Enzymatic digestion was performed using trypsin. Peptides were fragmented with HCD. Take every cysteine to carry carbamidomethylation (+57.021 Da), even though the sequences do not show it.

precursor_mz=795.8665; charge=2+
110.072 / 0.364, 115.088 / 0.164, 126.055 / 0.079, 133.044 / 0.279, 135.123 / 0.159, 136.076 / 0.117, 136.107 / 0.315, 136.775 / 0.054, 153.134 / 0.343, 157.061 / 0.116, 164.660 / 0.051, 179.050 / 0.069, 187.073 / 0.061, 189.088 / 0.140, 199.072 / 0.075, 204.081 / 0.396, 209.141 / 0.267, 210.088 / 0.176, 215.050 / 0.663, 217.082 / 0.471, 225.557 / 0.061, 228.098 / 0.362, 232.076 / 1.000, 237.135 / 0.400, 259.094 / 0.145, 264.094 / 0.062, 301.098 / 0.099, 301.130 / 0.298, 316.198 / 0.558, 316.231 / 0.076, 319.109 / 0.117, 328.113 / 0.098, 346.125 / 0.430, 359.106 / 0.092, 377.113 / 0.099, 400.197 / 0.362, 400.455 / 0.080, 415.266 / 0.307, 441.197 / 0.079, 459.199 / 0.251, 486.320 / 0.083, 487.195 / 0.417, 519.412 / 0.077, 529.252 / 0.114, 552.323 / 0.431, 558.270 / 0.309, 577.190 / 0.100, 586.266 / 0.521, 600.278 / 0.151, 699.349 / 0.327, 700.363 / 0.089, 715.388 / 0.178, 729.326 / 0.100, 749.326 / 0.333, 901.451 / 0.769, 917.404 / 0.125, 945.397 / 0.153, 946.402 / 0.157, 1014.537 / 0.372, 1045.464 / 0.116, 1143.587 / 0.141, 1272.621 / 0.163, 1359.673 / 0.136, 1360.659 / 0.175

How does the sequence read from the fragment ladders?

The precursor ion (m/z 795.8665, charge 2+) has a neutral mass of 1589.718 Da.

The y series goes from the C-terminus, and its starting value is water plus a proton (19.018):
y1 153.134: +134.116 = K(+6.02)
y2 316.198: +163.064 = Y
y3 415.266: +99.068 = V
y4 552.323: +137.057 = H
y5 715.388: +163.065 = Y
y 901.451: +186.063 = a gap consistent with W, or A + D, or E + G
y 1014.537: +113.086 = L/I
y 1143.587: +129.050 = E
y 1272.621: +129.034 = E
Gap between the last y ion and the whole peptide (MH+): 318.10 = unidentified residues

b ions read from the N-terminal end; the starting point is a proton (1.007):
b2 232.076: +231.069 = a gap consistent with A + C(+57.02)
b3 319.109: +87.033 = S
b5 577.190: +258.081 = a mass that would fit E + E

So far the sequence reads {231.069}SEEL{186.063}YHVYK[+6.0201], with masses in place of the unread parts. Read L as L or I.

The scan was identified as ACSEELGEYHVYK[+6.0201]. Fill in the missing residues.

The gap of 231.069 is AC[+57.0215], calculated 231.068.
The gap of 186.063 is GE, calculated 186.064.
Calculated mass 1589.713 Da; observed 1589.718 Da.

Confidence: very high
Matched peaks: [(110.07, "immonium H"), (133.04, "immonium C(cam)"), (135.12, "y1-18"), (136.08, "immonium Y"), (136.11, "y1-17"), (153.13, "y1"), (204.08, "a2"), (232.08, "b2"), (301.10, "b3-18"), (316.20, "y2"), (319.11, "b3"), (328.11, "int SEE-18"), (346.13, "int SEE"), (359.11, "int CSE-18"), (377.11, "int CSE"), (400.20, "int YHV"), (415.27, "y3"), (487.20, "int GEYH"), (552.32, "y4"), (577.19, "b5"), (715.39, "y5"), (901.45, "y7"), (1014.54, "y8"), (1143.59, "y9"), (1272.62, "y10"), (1359.67, "y11")]